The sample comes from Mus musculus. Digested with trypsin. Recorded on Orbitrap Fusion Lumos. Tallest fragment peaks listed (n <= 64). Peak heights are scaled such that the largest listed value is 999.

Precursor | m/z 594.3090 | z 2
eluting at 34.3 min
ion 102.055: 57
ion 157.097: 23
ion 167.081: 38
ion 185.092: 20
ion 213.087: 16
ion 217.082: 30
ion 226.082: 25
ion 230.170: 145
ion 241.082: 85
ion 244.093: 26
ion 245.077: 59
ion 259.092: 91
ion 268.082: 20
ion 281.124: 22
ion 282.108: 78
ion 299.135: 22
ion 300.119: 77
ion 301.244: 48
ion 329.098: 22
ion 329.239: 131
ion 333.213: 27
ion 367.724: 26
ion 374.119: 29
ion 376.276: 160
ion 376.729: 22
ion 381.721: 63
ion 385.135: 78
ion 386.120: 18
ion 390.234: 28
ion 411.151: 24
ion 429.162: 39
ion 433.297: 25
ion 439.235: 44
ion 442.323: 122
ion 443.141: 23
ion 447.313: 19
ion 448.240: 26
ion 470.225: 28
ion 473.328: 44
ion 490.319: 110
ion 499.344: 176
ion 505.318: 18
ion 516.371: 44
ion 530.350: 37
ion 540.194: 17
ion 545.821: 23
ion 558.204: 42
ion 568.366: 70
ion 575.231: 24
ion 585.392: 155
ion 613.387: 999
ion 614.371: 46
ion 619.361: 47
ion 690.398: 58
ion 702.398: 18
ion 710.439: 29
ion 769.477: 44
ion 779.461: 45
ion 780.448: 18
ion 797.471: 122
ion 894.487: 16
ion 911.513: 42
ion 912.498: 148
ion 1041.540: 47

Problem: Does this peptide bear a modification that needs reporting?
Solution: Yes. On the peptide: a TMT 6/10/11-plex tag on the N-terminus.

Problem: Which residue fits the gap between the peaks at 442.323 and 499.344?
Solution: A difference of 57.021 is observed; it matches glycine (G), residue mass 57.021.

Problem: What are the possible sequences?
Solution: [TMT6plex]-VLGNPSNEE (near certain)

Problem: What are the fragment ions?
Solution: [(102.055, "E immonium"), (157.097, "internal PS-CO"), (167.081, "internal PS-H2O"), (185.092, "internal PS"), (226.082, "internal NE-H2O"), (230.170, "intact tag"), (244.093, "internal NE"), (259.092, "y2-H2O"), (281.124, "internal NPS-H2O"), (299.135, "internal NPS"), (301.244, "a1"), (329.239, "b1"), (374.119, "y3-NH3"), (442.323, "b2"), (499.344, "b3"), (558.204, "y5-NH3"), (575.231, "y5"), (585.392, "a4"), (613.387, "b4"), (710.439, "b5"), (769.477, "a6"), (779.461, "b6-H2O"), (780.448, "b6-NH3"), (797.471, "b6"), (894.487, "b7-NH3"), (911.513, "b7")]

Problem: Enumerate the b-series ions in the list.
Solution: b1, b2, b3, b4, b5, b6 and b7.